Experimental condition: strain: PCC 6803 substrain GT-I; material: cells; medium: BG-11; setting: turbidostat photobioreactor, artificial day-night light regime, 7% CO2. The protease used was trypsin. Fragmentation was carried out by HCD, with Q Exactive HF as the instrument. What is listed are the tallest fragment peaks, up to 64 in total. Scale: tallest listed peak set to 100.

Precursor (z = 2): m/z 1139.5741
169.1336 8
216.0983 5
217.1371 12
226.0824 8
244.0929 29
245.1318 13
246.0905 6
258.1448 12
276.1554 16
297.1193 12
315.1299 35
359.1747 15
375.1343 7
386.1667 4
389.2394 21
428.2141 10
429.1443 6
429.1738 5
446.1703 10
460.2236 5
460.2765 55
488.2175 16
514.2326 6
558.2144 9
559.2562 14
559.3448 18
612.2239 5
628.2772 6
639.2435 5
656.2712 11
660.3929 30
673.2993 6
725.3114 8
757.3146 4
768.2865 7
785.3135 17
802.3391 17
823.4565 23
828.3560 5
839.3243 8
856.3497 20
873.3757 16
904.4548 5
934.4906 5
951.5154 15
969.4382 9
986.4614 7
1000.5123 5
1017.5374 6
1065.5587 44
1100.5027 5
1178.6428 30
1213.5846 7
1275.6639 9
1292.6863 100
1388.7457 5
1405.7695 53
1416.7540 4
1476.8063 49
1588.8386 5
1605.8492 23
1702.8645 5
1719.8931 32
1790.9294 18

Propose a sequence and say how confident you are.
LMNEANEAINLNQYTVALEK, high, 99%

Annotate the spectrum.
y2 276.1554, y3 389.2394, y4 460.2765, y5 559.3448, y6 660.3929, y7 823.4565, y8 951.5154, y9 1065.5587, y10 1178.6428, y11 1292.6863, y12 1405.7695, y13 1476.8063, y14 1605.8492, y15 1719.8931, y16 1790.9294, b2 245.1318, b3 359.1747, b4 488.2175, b5 559.2562, b6 673.2993, b7 802.3391, b8 873.3757, b9 986.4614, b10 1100.5027, b11 1213.5846, y2-H2O 258.1448, y8-NH3 934.4906, y11-NH3 1275.6639, y12-NH3 1388.7457, y15-NH3 1702.8645, b6-NH3 656.2712, b7-NH3 785.3135, b8-NH3 856.3497, b9-NH3 969.4382, a2 217.1371, a4 460.2236, internal NE-CO 216.0983, internal NE-H2O 226.0824, internal NE 244.0929, internal MN 246.0905, internal NEA-H2O 297.1193, internal NEA 315.1299, internal MNE 375.1343, internal ANEA 386.1667, internal NEAI 428.2141, internal NEAN 429.1738, internal MNEA 446.1703

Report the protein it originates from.
Slr1160 protein (slr1160, P74233), residues 68 to 87.

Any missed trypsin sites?
It has none.